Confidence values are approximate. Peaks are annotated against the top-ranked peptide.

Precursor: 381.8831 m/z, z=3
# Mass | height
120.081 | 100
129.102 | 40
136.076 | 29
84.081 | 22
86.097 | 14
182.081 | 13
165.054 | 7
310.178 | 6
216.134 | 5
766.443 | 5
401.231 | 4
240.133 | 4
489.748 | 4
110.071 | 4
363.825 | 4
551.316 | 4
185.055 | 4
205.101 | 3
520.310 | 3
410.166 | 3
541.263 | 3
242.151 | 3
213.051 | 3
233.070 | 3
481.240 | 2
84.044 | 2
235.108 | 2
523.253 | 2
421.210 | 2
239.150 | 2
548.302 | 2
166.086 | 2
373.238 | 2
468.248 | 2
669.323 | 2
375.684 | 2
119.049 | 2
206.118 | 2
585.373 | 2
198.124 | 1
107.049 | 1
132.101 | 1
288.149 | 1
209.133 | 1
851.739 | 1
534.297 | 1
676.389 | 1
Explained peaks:
m/z 84.081: K-17 immonium
m/z 86.097: L/I immonium
m/z 120.081: F immonium
m/z 136.076: Y immonium
m/z 182.081: y1
m/z 198.124: int KS-18
m/z 216.134: int KS
m/z 235.108: y2-18
m/z 288.149: b2
m/z 373.238: a3
m/z 401.231: b3
m/z 468.248: y4
m/z 520.310: a4
m/z 548.302: b4
m/z 676.389: b5
Putative peptide: RMLFKSKAY
Confidence in the match: high
Elemental formula: C53H86N14O12S
Calculated mass: 1142.6270 Da
Precursor error: +0.4 ppm
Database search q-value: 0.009
Order taken from the database: R1-M2, S6-A8

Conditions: Origin (species): Homo sapiens. Recorded for this sample: extract: MHC class I immunoprecipitated peptides. Was there a digestion step? No, the peptides were measured without protease treatment. Run on orbitrap.